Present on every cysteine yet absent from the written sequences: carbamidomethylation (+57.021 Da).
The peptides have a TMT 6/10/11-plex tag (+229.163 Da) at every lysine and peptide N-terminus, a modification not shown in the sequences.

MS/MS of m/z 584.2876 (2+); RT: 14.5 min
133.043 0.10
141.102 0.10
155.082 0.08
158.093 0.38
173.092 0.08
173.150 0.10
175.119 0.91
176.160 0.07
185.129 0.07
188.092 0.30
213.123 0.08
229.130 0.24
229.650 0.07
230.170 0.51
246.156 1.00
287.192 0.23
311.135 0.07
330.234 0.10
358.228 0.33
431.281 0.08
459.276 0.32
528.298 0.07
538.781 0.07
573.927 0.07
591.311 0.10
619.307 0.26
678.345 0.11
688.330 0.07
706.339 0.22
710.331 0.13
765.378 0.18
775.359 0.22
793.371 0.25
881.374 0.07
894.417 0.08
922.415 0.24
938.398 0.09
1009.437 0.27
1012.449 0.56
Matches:
1. GATCSSEAR (confidence 99%)
Elemental formula: C42[13C]4H79N14[15N]O18S
Monoisotopic mass: 1166.5553 Da
Cleavages seen: 8 of 8
From protein: G protein-regulated inducer of neurite outgrowth 3 (Gprin3, Q8BWS5)
Measured neutral mass: 1166.561 Da
Ion assignments:
133.043 imm(C(cam))
155.082 int AT-H2O
158.093 y1-NH3
173.092 int AT
175.119 y1
229.130 y2-NH3
230.170 cleaved tag
246.156 y2
287.192 b1
330.234 a2
358.228 b2
431.281 a3
459.276 b3
591.311 a4
619.307 b4
678.345 a5
688.330 b5-H2O
706.339 b5
765.378 a6
775.359 b6-H2O
793.371 b6
881.374 y8
894.417 a7
922.415 b7

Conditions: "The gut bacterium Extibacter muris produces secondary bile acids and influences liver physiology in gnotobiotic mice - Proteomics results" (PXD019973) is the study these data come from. Sample species: Mus musculus. Recorded for this sample: material: liver. The peptides come from proteins digested with trypsin. These spectra were measured on Q Exactive HF.